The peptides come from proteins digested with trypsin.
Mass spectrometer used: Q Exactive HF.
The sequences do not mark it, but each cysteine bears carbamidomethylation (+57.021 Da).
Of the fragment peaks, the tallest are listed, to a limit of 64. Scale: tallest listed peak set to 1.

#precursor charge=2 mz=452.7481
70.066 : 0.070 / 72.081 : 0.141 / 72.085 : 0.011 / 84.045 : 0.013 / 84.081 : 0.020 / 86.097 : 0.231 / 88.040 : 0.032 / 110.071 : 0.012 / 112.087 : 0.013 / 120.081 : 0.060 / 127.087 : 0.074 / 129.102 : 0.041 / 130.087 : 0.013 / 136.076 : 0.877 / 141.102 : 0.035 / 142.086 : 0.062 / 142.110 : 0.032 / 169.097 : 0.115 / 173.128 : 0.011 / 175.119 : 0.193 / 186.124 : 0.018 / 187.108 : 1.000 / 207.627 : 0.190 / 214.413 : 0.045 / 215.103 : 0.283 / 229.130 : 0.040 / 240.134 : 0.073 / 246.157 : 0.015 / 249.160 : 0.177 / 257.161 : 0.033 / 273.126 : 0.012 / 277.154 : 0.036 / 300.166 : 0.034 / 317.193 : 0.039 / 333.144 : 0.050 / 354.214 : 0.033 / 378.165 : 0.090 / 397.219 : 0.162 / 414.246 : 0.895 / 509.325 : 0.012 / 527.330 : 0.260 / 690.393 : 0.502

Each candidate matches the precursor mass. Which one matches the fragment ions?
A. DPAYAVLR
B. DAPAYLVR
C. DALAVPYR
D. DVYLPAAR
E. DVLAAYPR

DVYLPAAR, listed as D.

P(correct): 0.99
Assigned peaks: 70.066 (imm(P)), 72.081 (imm(V)), 86.097 (imm(L/I)), 88.040 (a1), 112.087 (imm(R-NH3)), 136.076 (imm(Y)), 141.102 (int(PA-CO)), 169.097 (int(PA)), 175.119 (y1), 187.108 (a2), 207.627 (y4(2+)), 215.103 (b2), 229.130 (y2-NH3), 240.134 (int(PAA)), 246.157 (y2), 249.160 (int(YL-CO)), 277.154 (int(YL)), 300.166 (y3-NH3), 317.193 (y3), 378.165 (b3), 397.219 (y4-NH3), 414.246 (y4), 527.330 (y5), 690.393 (y6)